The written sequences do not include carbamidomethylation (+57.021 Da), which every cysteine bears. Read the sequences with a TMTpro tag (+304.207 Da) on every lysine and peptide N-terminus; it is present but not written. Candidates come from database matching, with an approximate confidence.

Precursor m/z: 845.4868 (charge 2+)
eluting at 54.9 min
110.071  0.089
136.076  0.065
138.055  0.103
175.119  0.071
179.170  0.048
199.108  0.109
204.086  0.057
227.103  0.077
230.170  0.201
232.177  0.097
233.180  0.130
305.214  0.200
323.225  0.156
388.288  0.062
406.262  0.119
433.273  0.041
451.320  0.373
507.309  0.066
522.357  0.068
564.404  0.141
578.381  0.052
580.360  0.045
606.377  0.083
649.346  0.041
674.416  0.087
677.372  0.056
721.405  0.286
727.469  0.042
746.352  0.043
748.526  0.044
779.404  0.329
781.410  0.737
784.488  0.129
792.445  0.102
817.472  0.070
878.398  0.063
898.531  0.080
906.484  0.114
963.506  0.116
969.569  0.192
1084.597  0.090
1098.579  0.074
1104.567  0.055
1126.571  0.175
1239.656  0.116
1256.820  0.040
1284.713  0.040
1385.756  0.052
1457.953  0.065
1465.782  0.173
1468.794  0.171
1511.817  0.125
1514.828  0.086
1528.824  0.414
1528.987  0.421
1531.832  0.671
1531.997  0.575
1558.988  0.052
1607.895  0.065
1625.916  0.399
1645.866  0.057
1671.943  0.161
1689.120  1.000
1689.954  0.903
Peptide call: TTVDANGYLK
Estimated probability: 99%
Modifications: only the fixed ones | Elemental formula: C63[13C]14H126N14[15N]4O23 | Explained intensity: 24% | Backbone bonds with an ion: 9 of 9 | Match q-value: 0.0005 | Protein: T-cell immunomodulatory protein (Itfg1, Q8R4E1) | Residues: 470-479 | Taxon: Rattus norvegicus | Neutral mass: 1688.959 Da | Termini: one end was not made by the enzyme
What each peak is:
ion	m/z
imm. Y	136.076
cleaved tag	305.214
b_1	406.262
y_1	451.320
b_2	507.309
y_2	564.404
a_3	578.381
b_3	606.377
b_4	721.405
y_3	727.469
y_4	784.488
b_5	792.445
y_5	898.531
b_6	906.484
b_7	963.506
y_6	969.569
y_7	1084.597
a_8	1098.579
b_8	1126.571
b_9	1239.656
y_9	1284.713

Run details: The analysed material came from Rattus norvegicus. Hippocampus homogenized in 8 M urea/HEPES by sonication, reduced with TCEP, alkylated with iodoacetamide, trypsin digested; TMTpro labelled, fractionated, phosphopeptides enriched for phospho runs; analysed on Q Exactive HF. The sample: material: hippocampus; time: aged (70 weeks old at start); tmt mix: ethanol gavage and water gavage rats; fraction: 4. The digesting enzyme was trypsin. The experiment used Q Exactive HF as its mass spectrometer.